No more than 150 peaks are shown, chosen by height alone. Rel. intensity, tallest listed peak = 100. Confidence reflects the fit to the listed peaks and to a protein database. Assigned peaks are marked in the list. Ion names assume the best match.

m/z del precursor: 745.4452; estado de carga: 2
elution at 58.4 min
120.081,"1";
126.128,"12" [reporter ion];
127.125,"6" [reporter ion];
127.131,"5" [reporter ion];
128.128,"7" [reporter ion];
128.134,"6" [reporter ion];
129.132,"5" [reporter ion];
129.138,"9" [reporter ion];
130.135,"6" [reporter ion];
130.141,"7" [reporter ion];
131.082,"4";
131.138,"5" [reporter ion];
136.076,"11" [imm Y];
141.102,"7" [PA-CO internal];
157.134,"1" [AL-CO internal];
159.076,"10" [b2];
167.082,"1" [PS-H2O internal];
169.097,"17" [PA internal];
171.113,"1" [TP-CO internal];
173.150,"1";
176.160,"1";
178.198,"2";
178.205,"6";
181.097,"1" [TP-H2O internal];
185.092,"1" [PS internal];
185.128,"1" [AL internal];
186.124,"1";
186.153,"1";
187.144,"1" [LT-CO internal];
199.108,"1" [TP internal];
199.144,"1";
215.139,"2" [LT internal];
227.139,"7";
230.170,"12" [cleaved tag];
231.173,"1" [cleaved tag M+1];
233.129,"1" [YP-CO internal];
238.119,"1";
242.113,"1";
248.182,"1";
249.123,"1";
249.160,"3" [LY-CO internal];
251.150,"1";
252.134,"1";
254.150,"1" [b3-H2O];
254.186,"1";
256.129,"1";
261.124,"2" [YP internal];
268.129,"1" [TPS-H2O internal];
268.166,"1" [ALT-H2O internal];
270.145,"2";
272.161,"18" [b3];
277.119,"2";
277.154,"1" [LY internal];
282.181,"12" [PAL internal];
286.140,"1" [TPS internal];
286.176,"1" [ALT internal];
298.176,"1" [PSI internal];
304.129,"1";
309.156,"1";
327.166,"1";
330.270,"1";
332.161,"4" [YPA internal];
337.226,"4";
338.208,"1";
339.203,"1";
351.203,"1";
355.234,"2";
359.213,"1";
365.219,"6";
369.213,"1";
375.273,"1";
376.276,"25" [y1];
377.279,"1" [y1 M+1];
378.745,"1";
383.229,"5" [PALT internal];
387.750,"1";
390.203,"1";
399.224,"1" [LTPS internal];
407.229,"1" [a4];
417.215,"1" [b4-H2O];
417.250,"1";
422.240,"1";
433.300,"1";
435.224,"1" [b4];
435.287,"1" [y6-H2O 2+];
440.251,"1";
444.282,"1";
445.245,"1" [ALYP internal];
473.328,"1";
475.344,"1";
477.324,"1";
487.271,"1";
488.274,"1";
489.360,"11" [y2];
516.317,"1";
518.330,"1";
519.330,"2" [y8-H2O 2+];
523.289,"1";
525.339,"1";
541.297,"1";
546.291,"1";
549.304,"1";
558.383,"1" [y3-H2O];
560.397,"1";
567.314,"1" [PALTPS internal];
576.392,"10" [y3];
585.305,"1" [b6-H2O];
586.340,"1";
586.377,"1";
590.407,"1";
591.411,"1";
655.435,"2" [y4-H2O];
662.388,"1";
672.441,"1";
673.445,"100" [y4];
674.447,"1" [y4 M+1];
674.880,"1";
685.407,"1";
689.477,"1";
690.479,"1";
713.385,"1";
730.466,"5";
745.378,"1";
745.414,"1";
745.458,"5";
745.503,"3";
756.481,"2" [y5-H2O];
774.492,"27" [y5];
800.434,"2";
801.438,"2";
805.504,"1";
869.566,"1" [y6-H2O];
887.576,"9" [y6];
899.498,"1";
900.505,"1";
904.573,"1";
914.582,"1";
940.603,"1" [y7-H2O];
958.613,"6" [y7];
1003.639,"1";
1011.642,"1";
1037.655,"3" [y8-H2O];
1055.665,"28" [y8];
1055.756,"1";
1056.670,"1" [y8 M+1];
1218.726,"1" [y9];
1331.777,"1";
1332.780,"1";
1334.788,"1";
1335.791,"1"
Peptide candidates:
* SALYPALTPSIK[+229.1629]	near certain, 99%
Mods: a TMT 6/10/11-plex tag on K12 | Calculated mass: 1488.8755 Da | Explained intensity: 80% | Order taken from the database: S1-A2

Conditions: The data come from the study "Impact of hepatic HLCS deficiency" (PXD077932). Sample organism: Mus musculus. Sample details: run type: fraction series; material: liver; genotype: Hlcs floxed; time: 24 h fasted; tmt mix: eGFP-injected control and iCre-injected Hlcs liver knockout; fraction: 5. Digestion: trypsin. The peptide ions were fragmented by HCD; the mass spectrometer was Orbitrap Fusion Lumos.